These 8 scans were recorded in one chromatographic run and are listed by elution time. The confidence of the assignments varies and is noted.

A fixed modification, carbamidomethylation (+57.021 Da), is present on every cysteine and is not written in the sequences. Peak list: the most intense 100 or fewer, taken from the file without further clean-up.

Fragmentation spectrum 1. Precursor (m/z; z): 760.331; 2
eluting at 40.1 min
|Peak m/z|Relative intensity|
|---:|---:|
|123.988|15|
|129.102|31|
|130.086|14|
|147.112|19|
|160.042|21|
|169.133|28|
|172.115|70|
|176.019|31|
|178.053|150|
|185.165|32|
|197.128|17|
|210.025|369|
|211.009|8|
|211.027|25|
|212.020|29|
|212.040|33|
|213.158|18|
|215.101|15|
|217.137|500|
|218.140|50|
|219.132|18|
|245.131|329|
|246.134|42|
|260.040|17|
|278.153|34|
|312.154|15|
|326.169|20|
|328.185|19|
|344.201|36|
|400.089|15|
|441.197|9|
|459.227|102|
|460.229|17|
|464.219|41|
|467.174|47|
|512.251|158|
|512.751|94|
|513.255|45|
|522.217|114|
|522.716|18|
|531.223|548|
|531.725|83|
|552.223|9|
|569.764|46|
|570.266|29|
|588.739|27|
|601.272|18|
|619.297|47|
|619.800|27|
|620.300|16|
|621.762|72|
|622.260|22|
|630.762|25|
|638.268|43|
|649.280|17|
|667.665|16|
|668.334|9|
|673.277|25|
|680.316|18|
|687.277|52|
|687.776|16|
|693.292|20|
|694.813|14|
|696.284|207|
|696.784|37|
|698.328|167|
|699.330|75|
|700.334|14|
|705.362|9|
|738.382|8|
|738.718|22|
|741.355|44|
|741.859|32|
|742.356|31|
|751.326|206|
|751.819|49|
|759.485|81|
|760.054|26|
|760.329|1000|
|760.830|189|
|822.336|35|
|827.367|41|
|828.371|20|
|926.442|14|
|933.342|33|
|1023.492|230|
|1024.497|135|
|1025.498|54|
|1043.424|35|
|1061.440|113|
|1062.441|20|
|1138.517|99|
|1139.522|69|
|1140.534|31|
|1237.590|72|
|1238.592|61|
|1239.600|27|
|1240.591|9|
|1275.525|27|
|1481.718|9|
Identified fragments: 147.112 is y1 +K, 278.153 is y2 +M, 464.219 is y4 +GE, 601.272 is y5 +H, 698.328 is y6 +P, 827.367 is y7 +E, 926.442 is y8 +V, 1023.492 is y9 +P, 512.251 is y9++, 588.739 is y10++ +D(ca), 1275.525 is y11 +V, 638.268 is y11++, 694.813 is y12++ +I, 245.131 is b2 +MI, 344.201 is b3 +V, 693.292 is b6 +D(ca)PV, 822.336 is b7 +E, 621.762 is b11++, 687.277 is b12++ +M, 129.102 is y1-H2O, 130.086 is y1-NH3, 680.316 is y6-H2O, 217.137 is a2, 751.326 is parent-H2O++, 760.329 is parent++, 169.133 is int(PV-CO), 185.165 is int(IV-CO), 197.128 is int(PV), 213.158 is int(IV), 326.169 is int(PVE), 552.223 is int(PHGEM), 218.140 is a2 M+1, 246.134 is b2 M+1, 512.751 is y9++ M+1, 513.255 is y9++ M+2, 622.260 is b11++ M+1, 687.776 is b12++ M+1, 699.330 is y6 M+1, 700.334 is y6 M+2, 760.830 is parent++ M+1, 828.371 is y7 M+1, 1024.497 is y9 M+1, 1025.498 is y9 M+2
Peptide matches:
1. MIVDPVEPHGEMK, carrying a calcium ion in place of two protons (+37.947 Da) at an undetermined site	90%
From protein: Transcription intermediary factor 1-beta (TRIM28, Q13263)

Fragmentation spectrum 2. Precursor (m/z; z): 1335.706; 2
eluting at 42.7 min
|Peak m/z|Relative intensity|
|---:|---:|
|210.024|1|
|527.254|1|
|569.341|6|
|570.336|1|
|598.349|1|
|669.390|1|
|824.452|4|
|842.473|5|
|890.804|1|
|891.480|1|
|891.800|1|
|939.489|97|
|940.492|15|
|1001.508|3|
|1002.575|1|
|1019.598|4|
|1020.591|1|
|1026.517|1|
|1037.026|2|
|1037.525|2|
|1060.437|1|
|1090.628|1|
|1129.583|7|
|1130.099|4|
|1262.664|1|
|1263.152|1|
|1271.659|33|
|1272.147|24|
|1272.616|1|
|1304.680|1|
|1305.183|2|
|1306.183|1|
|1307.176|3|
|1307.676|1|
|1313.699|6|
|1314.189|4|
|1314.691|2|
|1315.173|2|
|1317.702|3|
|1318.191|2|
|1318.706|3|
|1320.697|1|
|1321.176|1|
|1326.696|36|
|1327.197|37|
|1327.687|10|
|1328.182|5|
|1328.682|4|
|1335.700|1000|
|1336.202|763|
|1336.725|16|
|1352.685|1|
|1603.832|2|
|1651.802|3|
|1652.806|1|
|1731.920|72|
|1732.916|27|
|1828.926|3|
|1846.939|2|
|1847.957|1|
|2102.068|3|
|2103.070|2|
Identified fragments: 598.349 is y6, 669.390 is y7 +A, 1019.598 is y10 +PPR, 1090.628 is y11 +A, 1731.920 is y18, 1846.939 is y19 +N(deam), 2102.068 is y22 +PGT, 1129.583 is y23++ +R, 569.341 is b5, 824.452 is b8 +PGT, 939.489 is b9 +N(deam), 1026.517 is b10 +S, 1352.685 is b14, 1651.802 is b17 +PMA, 1001.508 is b20++ +PPR, 1037.026 is b21++ +A, 1262.664 is b26++, 1002.575 is y10-NH3, 1828.926 is y19-H2O, 1326.696 is parent-H2O++, 1335.700 is parent++, 940.492 is b9 M+1, 1037.525 is b21++ M+1, 1327.197 is parent-H2O++ M+1, 1336.202 is parent++ M+1, 1652.806 is b17 M+1, 1732.916 is y18 M+1, 1847.957 is y19 M+1, 2103.070 is y22 M+1
Peptide matches:
1. IVAERPGTN(deam)STGPAPMAPPRAPGPLSK	90%
Monoisotopic mass: 2669.3959 Da
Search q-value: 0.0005
From protein: Transcription intermediary factor 1-beta (TRIM28, Q13263)

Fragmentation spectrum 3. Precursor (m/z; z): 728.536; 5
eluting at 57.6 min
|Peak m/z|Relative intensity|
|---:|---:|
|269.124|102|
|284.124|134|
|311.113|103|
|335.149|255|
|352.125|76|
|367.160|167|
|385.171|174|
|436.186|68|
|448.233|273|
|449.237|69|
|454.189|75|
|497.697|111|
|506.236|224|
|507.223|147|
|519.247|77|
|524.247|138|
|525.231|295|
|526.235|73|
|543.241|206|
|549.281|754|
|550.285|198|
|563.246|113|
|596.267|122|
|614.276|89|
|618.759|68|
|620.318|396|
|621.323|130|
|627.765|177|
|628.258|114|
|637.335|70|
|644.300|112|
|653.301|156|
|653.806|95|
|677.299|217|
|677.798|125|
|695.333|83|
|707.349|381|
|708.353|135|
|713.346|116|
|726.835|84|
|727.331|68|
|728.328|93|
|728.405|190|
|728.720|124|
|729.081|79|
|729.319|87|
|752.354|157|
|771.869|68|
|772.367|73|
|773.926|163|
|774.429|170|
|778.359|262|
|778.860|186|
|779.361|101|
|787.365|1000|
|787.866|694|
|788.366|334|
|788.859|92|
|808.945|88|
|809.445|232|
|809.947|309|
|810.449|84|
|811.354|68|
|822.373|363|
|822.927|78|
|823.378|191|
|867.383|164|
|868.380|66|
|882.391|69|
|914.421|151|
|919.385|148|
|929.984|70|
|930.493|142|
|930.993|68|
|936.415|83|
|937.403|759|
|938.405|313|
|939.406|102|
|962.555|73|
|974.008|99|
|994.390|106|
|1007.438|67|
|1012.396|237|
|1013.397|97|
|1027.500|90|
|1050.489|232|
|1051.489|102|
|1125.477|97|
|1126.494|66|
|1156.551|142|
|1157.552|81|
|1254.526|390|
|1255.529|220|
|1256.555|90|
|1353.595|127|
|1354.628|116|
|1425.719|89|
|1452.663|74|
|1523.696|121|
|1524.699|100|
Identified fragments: 335.149 is y2 +CR, 448.233 is y3 +I, 549.281 is y4 +T, 620.318 is y5 +A, 707.349 is y6 +S, 822.373 is y7 +D, 937.403 is y8 +D, 1050.489 is y9 +L, 653.301 is y12++ +PGT, 787.365 is y16++, 352.125 is b3 +LAS(ph), 1012.396 is b11, 1125.477 is b12 +L, 1254.526 is b13 +E, 1353.595 is b14 +V, 1452.663 is b15 +V, 1523.696 is b16 +A, 919.385 is y8-H2O, 596.267 is y11-NH3++, 644.300 is y12-H2O++, 778.359 is y16-H2O++, 936.415 is y20-H2O++, 914.421 is b11-H3PO4, 994.390 is b11-H2O, 1027.500 is b12-H3PO4, 1156.551 is b13-H3PO4, 1425.719 is b16-H3PO4, 269.124 is int(PGGG), 284.124 is int(PEG), 385.171 is int(PEGT), 543.241 is int(PEGTSA), 449.237 is y3 M+1, 550.285 is y4 M+1, 621.323 is y5 M+1, 653.806 is y12++ M+1, 708.353 is y6 M+1, 778.860 is y16-H2O++ M+1, 779.361 is y16-H2O++ M+2, 787.866 is y16++ M+1, 788.366 is y16++ M+2, 823.378 is y7 M+1, 938.405 is y8 M+1, 939.406 is y8 M+2, 1013.397 is b11 M+1, 1051.489 is y9 M+1, 1157.552 is b13-H3PO4 M+1, 1255.529 is b13 M+1, 1524.699 is b16 M+1
Peptide matches:
1. LAS(ph)PSGSTSSGLEVVAPEGTSAPGGGPGTLDDSATICR	60%
2. LASPSGS(ph)TSSGLEVVAPEGTSAPGGGPGTLDDSATICR	10%
3. LASPS(ph)GSTSSGLEVVAPEGTSAPGGGPGTLDDSATICR	5%
4. LASPSGSTS(ph)SGLEVVAPEGTSAPGGGPGTLDDSATICR	5%
Positional isomers that this scan does not fully resolve.
From protein: Transcription intermediary factor 1-beta (TRIM28, Q13263)

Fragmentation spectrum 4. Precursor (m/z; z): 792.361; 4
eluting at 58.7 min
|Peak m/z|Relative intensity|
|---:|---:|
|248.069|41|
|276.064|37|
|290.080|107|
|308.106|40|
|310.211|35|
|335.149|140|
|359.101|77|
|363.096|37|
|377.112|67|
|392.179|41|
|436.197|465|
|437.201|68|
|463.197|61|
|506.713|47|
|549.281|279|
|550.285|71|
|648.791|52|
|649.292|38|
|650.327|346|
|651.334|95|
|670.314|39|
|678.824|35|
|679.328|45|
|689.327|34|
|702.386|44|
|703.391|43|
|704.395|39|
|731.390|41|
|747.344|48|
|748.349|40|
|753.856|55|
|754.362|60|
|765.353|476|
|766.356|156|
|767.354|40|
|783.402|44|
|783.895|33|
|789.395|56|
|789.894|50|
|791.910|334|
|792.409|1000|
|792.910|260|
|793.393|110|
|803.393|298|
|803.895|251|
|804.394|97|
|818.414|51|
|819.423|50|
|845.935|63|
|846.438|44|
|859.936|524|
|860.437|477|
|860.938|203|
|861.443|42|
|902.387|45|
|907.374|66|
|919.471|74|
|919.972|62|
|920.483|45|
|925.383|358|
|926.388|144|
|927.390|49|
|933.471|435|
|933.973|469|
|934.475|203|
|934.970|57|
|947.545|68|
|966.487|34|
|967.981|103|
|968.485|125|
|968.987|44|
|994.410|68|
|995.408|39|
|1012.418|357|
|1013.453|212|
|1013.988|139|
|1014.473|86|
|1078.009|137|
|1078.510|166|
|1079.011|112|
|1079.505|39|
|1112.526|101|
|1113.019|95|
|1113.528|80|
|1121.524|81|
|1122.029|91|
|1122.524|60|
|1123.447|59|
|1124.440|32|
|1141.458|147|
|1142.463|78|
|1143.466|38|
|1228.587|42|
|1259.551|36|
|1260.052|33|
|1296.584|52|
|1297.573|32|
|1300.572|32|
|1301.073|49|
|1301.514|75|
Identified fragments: 335.149 is y2 +CR, 436.197 is y3 +T, 549.281 is y4 +L, 650.327 is y5 +T, 765.353 is y6 +D, 925.383 is y7 +C, 463.197 is y7++, 1012.418 is y8 +S, 506.713 is y8++, 1141.458 is y9 +E, 392.179 is b3 +T(fo)VY, 902.387 is b7, 1296.584 is b10 +KHE, 648.791 is b10++, 753.856 is b12++ +PL, 803.393 is b13++ +V, 859.936 is b14++ +L, 933.471 is b15++ +F, 1078.009 is b17++ +CE, 1121.524 is b18++ +S, 747.344 is y6-H2O, 907.374 is y7-H2O, 994.410 is y8-H2O, 1123.447 is y9-H2O, 1013.453 is b8-NH3, 1112.526 is b18-H2O++, 1300.572 is b21-H2O++, 248.069 is int(SC), 276.064 is int(CD), 290.080 is int(CE), 308.106 is int(FC), 310.211 is int(PLV), 359.101 is int(CES-H2O), 363.096 is int(SCD), 377.112 is int(CES), 437.201 is y3 M+1, 550.285 is y4 M+1, 649.292 is b10++ M+1, 651.334 is y5 M+1, 748.349 is y6-H2O M+1, 754.362 is b12++ M+1, 766.356 is y6 M+1, 767.354 is y6 M+2, 803.895 is b13++ M+1, 804.394 is b13++ M+2, 860.437 is b14++ M+1, 860.938 is b14++ M+2, 861.443 is b14++ M+3, 926.388 is y7 M+1, 927.390 is y7 M+2, 933.973 is b15++ M+1, 934.475 is b15++ M+2, 934.970 is b15++ M+3, 995.408 is y8-H2O M+1, 1078.510 is b17++ M+1, 1079.011 is b17++ M+2, 1079.505 is b17++ M+3, 1113.019 is b18-H2O++ M+1, 1113.528 is b18-H2O++ M+2, 1122.029 is b18++ M+1, 1122.524 is b18++ M+2, 1124.440 is y9-H2O M+1, 1142.463 is y9 M+1, 1143.466 is y9 M+2, 1301.073 is b21-H2O++ M+1
Peptide matches:
1. T(fo)VYCNVHKHEPLVLFCESCDTLTCR	45%
2. (fo)-TVYCNVHKHEPLVLFCESCDTLTCR	30%
3. TVYCNVHK(fo)HEPLVLFCESCDTLTCR	5%
Positional isomers that this scan does not fully resolve.
From protein: Transcription intermediary factor 1-beta (TRIM28, Q13263)

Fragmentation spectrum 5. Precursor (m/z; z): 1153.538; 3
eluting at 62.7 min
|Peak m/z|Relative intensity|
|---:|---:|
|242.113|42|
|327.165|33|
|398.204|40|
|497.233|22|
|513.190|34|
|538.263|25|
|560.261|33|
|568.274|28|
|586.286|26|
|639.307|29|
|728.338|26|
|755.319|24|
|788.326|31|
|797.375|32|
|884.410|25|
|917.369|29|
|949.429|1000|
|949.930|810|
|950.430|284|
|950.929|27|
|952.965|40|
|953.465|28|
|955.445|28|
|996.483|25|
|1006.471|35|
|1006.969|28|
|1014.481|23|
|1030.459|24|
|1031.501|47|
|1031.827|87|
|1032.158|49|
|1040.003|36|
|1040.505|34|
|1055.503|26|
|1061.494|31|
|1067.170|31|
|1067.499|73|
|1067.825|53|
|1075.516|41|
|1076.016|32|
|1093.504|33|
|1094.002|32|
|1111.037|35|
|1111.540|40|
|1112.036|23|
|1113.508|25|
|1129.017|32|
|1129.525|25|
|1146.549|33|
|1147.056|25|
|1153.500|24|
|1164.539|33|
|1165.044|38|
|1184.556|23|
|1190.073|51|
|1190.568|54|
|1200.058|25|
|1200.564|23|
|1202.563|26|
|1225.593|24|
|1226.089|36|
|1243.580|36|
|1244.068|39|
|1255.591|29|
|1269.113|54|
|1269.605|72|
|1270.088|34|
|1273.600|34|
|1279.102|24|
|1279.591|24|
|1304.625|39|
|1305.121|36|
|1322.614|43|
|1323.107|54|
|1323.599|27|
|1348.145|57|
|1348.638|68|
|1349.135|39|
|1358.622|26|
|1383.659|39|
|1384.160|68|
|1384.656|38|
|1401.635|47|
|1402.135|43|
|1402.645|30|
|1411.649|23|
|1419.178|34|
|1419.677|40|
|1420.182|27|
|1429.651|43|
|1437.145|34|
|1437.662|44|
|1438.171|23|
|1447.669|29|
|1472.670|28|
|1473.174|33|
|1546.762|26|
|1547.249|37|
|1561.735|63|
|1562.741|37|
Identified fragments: 788.326 is y6, 917.369 is y7 +E, 1030.459 is y8 +L, 1006.471 is y19++, 1093.504 is y21++ +SS, 1129.017 is y22++ +A, 1164.539 is y23++ +A, 1200.058 is y24++ +A, 1243.580 is y25++ +S, 1279.102 is y26++ +A, 1322.614 is y27++ +S, 1401.635 is y29++ +SA, 1437.145 is y30++ +A, 1472.670 is y31++ +A, 1067.170 is y34+++ +PSA, 586.286 is b7, 1202.563 is b15, 1273.600 is b16 +A, 1447.669 is b18 +SS, 1270.088 is y26-H2O++, 242.113 is b3-H2O, 497.233 is b6-H2O, 568.274 is b7-H2O, 639.307 is b8-H2O, 797.375 is b10-H2O, 884.410 is b11-H2O, 955.445 is b12-H2O, 1113.508 is b14-H2O, 1184.556 is b15-H2O, 1255.591 is b16-H2O, 1429.651 is b18-H2O, 1419.677 is a18, 327.165 is int(APSA), 398.204 is int(PSAAA), 1006.969 is y19++ M+1, 1067.499 is y34+++ M+1, 1067.825 is y34+++ M+2, 1094.002 is y21++ M+1, 1129.525 is y22++ M+1, 1165.044 is y23++ M+1, 1200.564 is y24++ M+1, 1323.107 is y27++ M+1, 1323.599 is y27++ M+2, 1402.135 is y29++ M+1, 1402.645 is y29++ M+2, 1473.174 is y31++ M+1
Peptide matches:
1. STAPSAAASASASAAASSP(ox)AGGGAEALELLEHCGVCR	65%

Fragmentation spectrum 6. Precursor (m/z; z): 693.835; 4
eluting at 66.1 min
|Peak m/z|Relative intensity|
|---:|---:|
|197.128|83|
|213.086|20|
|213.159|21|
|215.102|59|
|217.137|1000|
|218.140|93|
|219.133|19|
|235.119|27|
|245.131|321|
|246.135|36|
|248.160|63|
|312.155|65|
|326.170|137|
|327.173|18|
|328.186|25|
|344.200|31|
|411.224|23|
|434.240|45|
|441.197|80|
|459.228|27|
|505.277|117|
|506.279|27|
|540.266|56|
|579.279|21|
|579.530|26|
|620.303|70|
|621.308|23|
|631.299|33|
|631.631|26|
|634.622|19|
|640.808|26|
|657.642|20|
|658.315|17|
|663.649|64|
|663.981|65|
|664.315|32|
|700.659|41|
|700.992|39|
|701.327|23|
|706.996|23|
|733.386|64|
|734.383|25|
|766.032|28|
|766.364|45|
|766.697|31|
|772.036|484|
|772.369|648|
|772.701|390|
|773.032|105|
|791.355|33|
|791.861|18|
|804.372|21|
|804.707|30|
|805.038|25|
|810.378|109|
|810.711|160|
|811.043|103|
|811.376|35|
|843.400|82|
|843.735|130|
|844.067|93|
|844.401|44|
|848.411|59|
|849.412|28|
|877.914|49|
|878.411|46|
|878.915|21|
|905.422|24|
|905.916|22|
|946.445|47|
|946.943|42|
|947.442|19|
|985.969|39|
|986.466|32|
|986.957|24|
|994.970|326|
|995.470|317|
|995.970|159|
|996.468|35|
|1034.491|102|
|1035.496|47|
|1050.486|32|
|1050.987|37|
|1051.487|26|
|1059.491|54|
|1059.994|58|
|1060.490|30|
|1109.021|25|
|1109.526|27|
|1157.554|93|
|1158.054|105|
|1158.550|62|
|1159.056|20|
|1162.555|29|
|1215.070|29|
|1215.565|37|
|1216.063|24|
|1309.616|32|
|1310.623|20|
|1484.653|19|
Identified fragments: 248.160 is y2 +TK, 434.240 is y3 +W, 505.277 is y4 +A, 620.303 is y5 +N(deam), 733.386 is y6 +L, 848.411 is y7 +D, 1034.491 is y8 +W, 1162.555 is y9 +Q, 1309.616 is y10 +F, 877.914 is y14++, 946.445 is y15++ +H, 631.299 is y15+++, 994.970 is y16++ +P, 663.649 is y16+++, 1059.491 is y17++ +E, 1109.021 is y18++ +V, 1157.554 is y19++ +P, 772.036 is y19+++, 1215.070 is y20++ +D, 810.378 is y20+++, 843.400 is y21+++ +V, 245.131 is b2 +MI, 344.200 is b3 +V, 459.228 is b4 +D, 985.969 is y16-H2O++, 1050.486 is y17-H2O++, 217.137 is a2, 197.128 is int(PV), 213.086 is int(DP), 213.159 is int(IV), 215.102 is int(VD), 235.119 is int(PH), 312.155 is int(VDP), 326.170 is int(PVE), 328.186 is int(IVD), 411.224 is int(VDPV), 441.197 is int(DPVE), 218.140 is a2 M+1, 246.135 is b2 M+1, 327.173 is int(PVE) M+1, 506.279 is y4 M+1, 621.308 is y5 M+1, 631.631 is y15+++ M+1, 663.981 is y16+++ M+1, 664.315 is y16+++ M+2, 772.369 is y19+++ M+1, 772.701 is y19+++ M+2, 773.032 is y19+++ M+3, 810.711 is y20+++ M+1, 811.043 is y20+++ M+2, 811.376 is y20+++ M+3, 843.735 is y21+++ M+1, 844.067 is y21+++ M+2, 844.401 is y21+++ M+3, 849.412 is y7 M+1, 878.411 is y14++ M+1, 878.915 is y14++ M+2, 946.943 is y15++ M+1, 947.442 is y15++ M+2, 986.466 is y16-H2O++ M+1, 995.470 is y16++ M+1, 995.970 is y16++ M+2, 996.468 is y16++ M+3, 1035.496 is y8 M+1, 1050.987 is y17-H2O++ M+1, 1051.487 is y17-H2O++ M+2, 1059.994 is y17++ M+1, 1060.490 is y17++ M+2, 1109.526 is y18++ M+1, 1158.054 is y19++ M+1, 1158.550 is y19++ M+2, 1159.056 is y19++ M+3, 1215.565 is y20++ M+1, 1216.063 is y20++ M+2, 1310.623 is y10 M+1
Peptide matches:
1. MIVDPVEPHGEMKFQWDLN(deam)AWTK	99%
Monoisotopic mass: 2771.3087 Da
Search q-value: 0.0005
From protein: Transcription intermediary factor 1-beta (TRIM28, Q13263)

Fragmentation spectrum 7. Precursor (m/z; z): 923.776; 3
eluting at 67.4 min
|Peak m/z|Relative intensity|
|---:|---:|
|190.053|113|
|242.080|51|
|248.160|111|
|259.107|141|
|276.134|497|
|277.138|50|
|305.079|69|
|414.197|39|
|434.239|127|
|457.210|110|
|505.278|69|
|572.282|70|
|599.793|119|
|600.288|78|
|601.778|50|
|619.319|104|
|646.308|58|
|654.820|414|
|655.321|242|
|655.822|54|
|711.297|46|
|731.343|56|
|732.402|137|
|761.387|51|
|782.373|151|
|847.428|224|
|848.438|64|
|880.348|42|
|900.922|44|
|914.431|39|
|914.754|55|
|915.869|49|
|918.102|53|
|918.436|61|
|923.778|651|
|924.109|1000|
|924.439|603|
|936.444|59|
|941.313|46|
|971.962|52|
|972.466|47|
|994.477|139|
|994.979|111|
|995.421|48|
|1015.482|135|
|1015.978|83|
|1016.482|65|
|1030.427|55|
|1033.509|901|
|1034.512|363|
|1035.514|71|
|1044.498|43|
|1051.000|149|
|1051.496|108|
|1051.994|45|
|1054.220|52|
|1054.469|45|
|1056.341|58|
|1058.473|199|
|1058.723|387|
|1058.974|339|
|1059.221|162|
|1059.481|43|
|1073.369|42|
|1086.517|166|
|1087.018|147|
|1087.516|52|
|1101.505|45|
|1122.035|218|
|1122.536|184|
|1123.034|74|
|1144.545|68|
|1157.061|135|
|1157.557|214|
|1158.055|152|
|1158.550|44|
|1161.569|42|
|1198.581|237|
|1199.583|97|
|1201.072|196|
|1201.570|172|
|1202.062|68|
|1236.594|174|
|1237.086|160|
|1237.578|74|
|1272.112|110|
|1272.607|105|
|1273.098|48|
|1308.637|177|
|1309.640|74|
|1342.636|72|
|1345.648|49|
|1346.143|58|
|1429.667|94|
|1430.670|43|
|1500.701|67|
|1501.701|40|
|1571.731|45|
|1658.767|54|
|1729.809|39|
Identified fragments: none
Peptide matches: not identified

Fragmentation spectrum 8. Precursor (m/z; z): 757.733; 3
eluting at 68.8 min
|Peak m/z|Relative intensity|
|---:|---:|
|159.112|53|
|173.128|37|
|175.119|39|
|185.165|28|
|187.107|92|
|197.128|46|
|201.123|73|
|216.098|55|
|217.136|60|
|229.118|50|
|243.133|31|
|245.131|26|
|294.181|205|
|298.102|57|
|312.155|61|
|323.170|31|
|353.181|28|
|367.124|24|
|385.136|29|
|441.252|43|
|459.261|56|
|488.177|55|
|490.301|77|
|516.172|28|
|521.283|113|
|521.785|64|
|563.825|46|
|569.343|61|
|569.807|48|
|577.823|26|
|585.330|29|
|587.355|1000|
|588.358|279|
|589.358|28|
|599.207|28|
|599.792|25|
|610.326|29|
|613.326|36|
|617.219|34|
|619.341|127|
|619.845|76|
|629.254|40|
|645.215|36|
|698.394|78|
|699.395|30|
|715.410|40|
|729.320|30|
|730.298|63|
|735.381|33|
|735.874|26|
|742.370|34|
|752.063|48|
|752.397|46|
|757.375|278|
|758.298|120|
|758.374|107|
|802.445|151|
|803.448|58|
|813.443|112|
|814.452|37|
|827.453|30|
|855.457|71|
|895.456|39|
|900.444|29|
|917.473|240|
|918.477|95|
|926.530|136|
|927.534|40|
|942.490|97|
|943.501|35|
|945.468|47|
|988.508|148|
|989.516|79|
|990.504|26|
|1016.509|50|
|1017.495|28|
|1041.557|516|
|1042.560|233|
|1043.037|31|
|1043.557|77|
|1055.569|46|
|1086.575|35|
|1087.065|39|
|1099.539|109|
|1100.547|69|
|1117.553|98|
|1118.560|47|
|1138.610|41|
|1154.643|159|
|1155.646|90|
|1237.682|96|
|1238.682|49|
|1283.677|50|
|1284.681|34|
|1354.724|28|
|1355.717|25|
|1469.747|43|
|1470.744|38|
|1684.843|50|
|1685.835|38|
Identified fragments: 294.181 is y2 +FK, 197.128 is y3++ +V, 490.301 is y4 +P, 587.355 is y5 +P, 715.410 is y6 +Q, 802.445 is y7 +S, 917.473 is y8 +D, 988.508 is y9 +A, 1117.553 is y10 +T(fo), 1043.037 is y18++, 187.107 is b2 +VS, 585.330 is b5 +LER, 813.443 is b7 +LD, 926.530 is b8 +L, 1041.557 is b9 +D, 521.283 is b9++, 1154.643 is b10 +L, 577.823 is b10++, 1283.677 is b11 +T(fo), 1354.724 is b12 +A, 1469.747 is b13 +D, 735.381 is b13++, 1684.843 is b15 +SQ, 900.444 is y8-NH3, 1099.539 is y10-H2O, 159.112 is a2, 752.063 is parent-NH3+++, 173.128 is int(SL-CO), 201.123 is int(SL), 216.098 is int(SQ), 229.118 is int(LD), 243.133 is int(LE), 323.170 is int(QPP), 441.252 is int(PPVF), 521.785 is b9++ M+1, 588.358 is y5 M+1, 589.358 is y5 M+2, 752.397 is parent-NH3+++ M+1, 803.448 is y7 M+1, 814.452 is b7 M+1, 918.477 is y8 M+1, 927.534 is b8 M+1, 989.516 is y9 M+1, 1042.560 is b9 M+1, 1043.557 is b9 M+2, 1100.547 is y10-H2O M+1, 1118.560 is y10 M+1, 1155.646 is b10 M+1, 1284.681 is b11 M+1, 1355.717 is b12 M+1, 1470.744 is b13 M+1, 1685.835 is b15 M+1
Peptide matches:
1. VSLERLDLDLT(fo)ADSQPPVFK	90%
Monoisotopic mass: 2270.1794 Da
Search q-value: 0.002
From protein: Transcription intermediary factor 1-beta (TRIM28, Q13263)

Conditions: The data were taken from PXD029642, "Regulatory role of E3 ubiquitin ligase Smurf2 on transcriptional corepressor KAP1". Organism: Homo sapiens. Sample conditions: strain: HEK293T; material: cells; genotype: FLAG-KAP1 overexpression. Cleaved with trypsin. Fragmentation was carried out by HCD, with Q Exactive as the instrument.